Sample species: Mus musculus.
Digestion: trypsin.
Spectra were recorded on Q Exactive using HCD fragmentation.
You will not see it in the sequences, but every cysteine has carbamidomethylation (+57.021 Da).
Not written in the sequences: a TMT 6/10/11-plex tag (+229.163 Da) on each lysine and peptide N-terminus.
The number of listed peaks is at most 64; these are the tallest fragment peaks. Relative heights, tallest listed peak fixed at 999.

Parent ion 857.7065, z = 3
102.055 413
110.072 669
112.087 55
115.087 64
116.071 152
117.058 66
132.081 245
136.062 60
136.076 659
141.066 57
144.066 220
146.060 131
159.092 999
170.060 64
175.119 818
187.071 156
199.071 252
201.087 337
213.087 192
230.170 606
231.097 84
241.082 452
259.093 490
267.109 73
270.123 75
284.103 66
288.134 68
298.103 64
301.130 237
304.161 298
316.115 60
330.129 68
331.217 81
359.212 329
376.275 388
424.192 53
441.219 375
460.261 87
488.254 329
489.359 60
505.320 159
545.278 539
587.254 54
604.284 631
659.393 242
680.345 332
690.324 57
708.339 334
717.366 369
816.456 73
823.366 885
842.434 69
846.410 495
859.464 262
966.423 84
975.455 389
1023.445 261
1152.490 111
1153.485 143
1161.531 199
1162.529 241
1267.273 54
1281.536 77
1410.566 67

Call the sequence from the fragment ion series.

Charge 3+ and m/z 857.7065 put the neutral mass of the precursor at 2570.098 Da.

We read the y series from the C-terminus, starting from water plus a proton (19.018):
y1 175.119: +156.101 = R
y2 304.161: +129.042 = E
y3 441.219: +137.058 = H
y4 604.284: +163.065 = Y
y5 717.366: +113.082 = L/I
y6 846.410: +129.044 = E
y7 975.455: +129.045 = E
y8 1161.531: +186.076 = W
Subtract the last y ion from the whole peptide (MH+): 1409.57 = a gap, not read here

b series from the N-terminal end, starting value H+ (1.007):
b1 359.212: +358.205 = E with the terminal +229.16
b2 488.254: +129.042 = E
b3 545.278: +57.024 = G
b4 708.339: +163.061 = Y
b5 823.366: +115.027 = D
b6 966.423: +143.057 = E(+14.02)
b7 1023.445: +57.022 = G
b8 1152.490: +129.045 = E
b9 1281.536: +129.046 = E
b10 1410.566: +129.030 = E

The peptide in the match is EEGYDE[Methyl]GEEEWEEIYHER, at 2570.092 Da by calculation. The steps do not tell L from I, so the letters chosen there are not shown by the ladders.

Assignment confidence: good
Matched peaks: 102.06 = E immonium | 110.07 = H immonium | 112.09 = R-NH3 immonium | 136.08 = Y immonium | 159.09 = W immonium | 175.12 = y1 | 187.07 = int. EG | 201.09 = int. E[Methyl]G | 230.17 = whole tag | 231.10 = int. DE[Methyl]-CO | 241.08 = int. DE[Methyl]-H2O | 259.09 = int. DE[Methyl] | 267.11 = int. HE | 298.10 = int. DE[Methyl]G-H2O | 301.13 = int. YH | 304.16 = y2 | 316.12 = int. DE[Methyl]G | 330.13 = int. E[Methyl]GE | 331.22 = a1 | 359.21 = b1 | 424.19 = y3-NH3 | 441.22 = y3 | 460.26 = a2 | 488.25 = b2 | 545.28 = b3 | 587.25 = y4-NH3 | 604.28 = y4 | 680.35 = a4 | 690.32 = b4-H2O | 708.34 = b4 | 717.37 = y5 | 823.37 = b5 | 846.41 = y6 | 966.42 = b6 | 975.46 = y7 | 1023.45 = b7 | 1152.49 = b8 | 1153.49 = b8 13C | 1161.53 = y8 | 1162.53 = y8 13C | 1281.54 = b9 | 1410.57 = b10